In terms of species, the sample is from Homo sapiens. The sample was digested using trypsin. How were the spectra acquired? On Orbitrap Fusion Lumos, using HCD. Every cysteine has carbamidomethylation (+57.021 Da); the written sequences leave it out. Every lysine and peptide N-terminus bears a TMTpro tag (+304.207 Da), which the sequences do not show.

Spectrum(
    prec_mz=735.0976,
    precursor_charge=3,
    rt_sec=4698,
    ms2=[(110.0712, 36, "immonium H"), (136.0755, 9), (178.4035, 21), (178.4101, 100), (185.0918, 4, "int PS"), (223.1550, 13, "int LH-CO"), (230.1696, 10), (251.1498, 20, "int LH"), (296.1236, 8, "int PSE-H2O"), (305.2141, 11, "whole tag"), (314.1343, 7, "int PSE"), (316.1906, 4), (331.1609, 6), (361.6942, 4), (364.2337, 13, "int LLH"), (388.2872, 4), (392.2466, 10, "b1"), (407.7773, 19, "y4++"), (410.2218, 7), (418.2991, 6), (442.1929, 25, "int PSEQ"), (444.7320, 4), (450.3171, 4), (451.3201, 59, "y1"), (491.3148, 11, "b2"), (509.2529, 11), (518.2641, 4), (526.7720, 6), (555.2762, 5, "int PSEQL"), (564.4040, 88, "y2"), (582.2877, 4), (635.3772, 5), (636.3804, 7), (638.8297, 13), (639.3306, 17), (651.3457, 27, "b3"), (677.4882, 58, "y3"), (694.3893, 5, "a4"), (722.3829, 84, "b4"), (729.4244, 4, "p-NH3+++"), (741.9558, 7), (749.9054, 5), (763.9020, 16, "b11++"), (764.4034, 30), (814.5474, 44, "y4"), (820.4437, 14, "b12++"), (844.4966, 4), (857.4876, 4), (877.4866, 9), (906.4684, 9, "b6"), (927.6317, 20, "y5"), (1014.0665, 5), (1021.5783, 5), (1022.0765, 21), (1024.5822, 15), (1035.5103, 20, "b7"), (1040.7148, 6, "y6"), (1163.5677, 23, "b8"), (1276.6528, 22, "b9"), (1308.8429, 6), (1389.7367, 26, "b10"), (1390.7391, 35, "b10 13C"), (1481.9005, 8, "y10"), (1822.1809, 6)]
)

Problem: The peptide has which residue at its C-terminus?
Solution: Lysine (K).

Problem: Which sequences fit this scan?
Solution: SVCAPSEQLLHLIK (99%)

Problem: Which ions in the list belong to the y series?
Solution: y1, y2, y3, y4, y5, y6 and y10.

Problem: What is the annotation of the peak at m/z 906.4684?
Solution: The ion b6 gives the peak at m/z 906.4684; it corresponds to the first 6 residues (SVCAPS), charge 1+.